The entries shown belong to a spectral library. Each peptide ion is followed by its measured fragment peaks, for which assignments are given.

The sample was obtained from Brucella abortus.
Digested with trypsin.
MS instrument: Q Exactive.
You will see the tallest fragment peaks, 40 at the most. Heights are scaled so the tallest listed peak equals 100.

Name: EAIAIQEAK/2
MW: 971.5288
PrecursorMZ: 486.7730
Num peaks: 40
129.103 7 y_1-H2O
130.087 8 y_1-NH3
147.113 9 y_1
155.082 21
157.134 22 int(AI-CO)
173.093 33 a_2
183.077 20 b_2-H2O
185.129 15 int(AI)
201.088 36 b_2
212.467 4
218.151 24 y_2
240.097 2 int(QE-H2O)
242.150 9 int(IQ)
256.167 2 int(AIA)
258.109 11 int(QE)
268.166 25
296.161 38 b_3-H2O
311.136 4
312.120 2
313.187 8 int(AIQ)
314.172 6 b_3
329.172 24
339.203 4
347.194 17 y_3
367.199 16 b_4-H2O
371.195 8 int(IQE)
385.210 4 b_4
400.184 2
439.229 2
442.232 13 int(AIQE)
457.243 19 y_4-H2O
458.227 31 y_4-NH3
475.252 35 y_4
513.266 5
588.337 54 y_5
642.344 2 y_6-NH3
659.374 100 y_6
758.347 2
772.457 22 y_7
843.504 2 y_8
Estimated probability: 0.99

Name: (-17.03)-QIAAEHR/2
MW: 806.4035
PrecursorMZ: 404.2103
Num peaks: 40
129.086 49
130.087 12
136.076 17
143.082 21 int(AA)
147.113 16
149.045 19
159.083 18
167.056 17
175.120 74 y_1
185.166 25
197.129 92 a_2
211.510 16
212.110 12
225.043 49
227.042 60
239.097 49
241.093 61
256.633 34 y_4^2
268.169 9 a_3
292.152 37 y_5^2
295.103 14
296.150 61
297.106 81
301.060 29
312.179 93 y_2
313.153 13
315.112 23
334.670 16
335.149 14
357.192 15
423.210 16 y_3-H2O
441.221 66 y_3
448.236 53
475.169 14
512.259 77 y_4
547.304 31
583.296 100 y_5
648.349 20
664.298 21
668.332 37
Estimated probability: 0.99

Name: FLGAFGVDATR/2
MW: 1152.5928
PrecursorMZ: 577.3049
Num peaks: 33
120.081 68 imm(F)
129.103 2
167.057 2
171.113 3 int(LG)
175.120 9 y_1
201.124 3
211.071 6
233.165 57 a_2
239.095 8
242.150 5 int(LGA)
259.141 2 y_2-NH3
261.160 14 b_2
276.135 2 int(GAF)
284.125 2
285.009 10
299.062 6
318.182 19 b_3
347.204 18 y_3
355.071 24
361.223 2 a_4
373.081 2
389.221 2 b_4
418.995 5
462.230 8 y_4
543.331 3
561.297 3 y_5
618.321 31 y_6
619.316 5
765.390 32 y_7
836.434 10 y_8
876.431 2 y_9-NH3
893.450 100 y_9
1006.528 8 y_10
Estimated probability: 0.99

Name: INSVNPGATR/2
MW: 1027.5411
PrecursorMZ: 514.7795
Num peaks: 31
129.103 13
136.062 7
147.113 9
152.057 6
175.120 44 y_1
183.113 9
198.088 8
210.909 30
228.134 20 b_2
232.140 23
271.176 7
288.204 100
297.157 8 b_3-H2O
315.168 8 b_3
369.215 7
395.114 7
431.237 9
484.260 9 y_5-NH3
497.272 23
501.281 50 y_5
502.274 10
505.267 7
505.766 7 precursor-H2O^2
615.322 59 y_6
642.323 7
684.362 9
714.388 9 y_7
798.456 20
801.423 60 y_8
802.417 28
915.427 39
Estimated probability: 0.99

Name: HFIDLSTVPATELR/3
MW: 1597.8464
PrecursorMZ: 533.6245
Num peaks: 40
120.082 3 imm(F)
141.103 9 int(PA-CO)
149.045 6
153.066 3
158.093 2 y_1-NH3
167.056 8
169.098 5 int(PA)
171.112 2
175.120 8 y_1
221.085 8
225.043 13
239.095 23
240.095 2
257.140 7 a_2
285.135 16 b_2
288.204 13 y_2
295.104 2
299.062 11
334.690 6 y_6-H2O^2
343.696 19 y_6^2
380.208 6 b_3-H2O
398.220 5 b_3
399.189 2 int(PATE)
425.237 2
512.279 2
513.247 23 b_4
514.261 4
518.293 13 y_4
589.333 18 y_5
598.336 5 a_5
626.331 18 b_5
668.378 2 y_6-H2O
669.361 6 y_6-NH3
686.384 100 y_6
695.352 15 b_6-H2O
778.388 13
785.442 2
796.401 16 b_7-H2O
814.409 5 b_7
867.495 5
Estimated probability: 0.99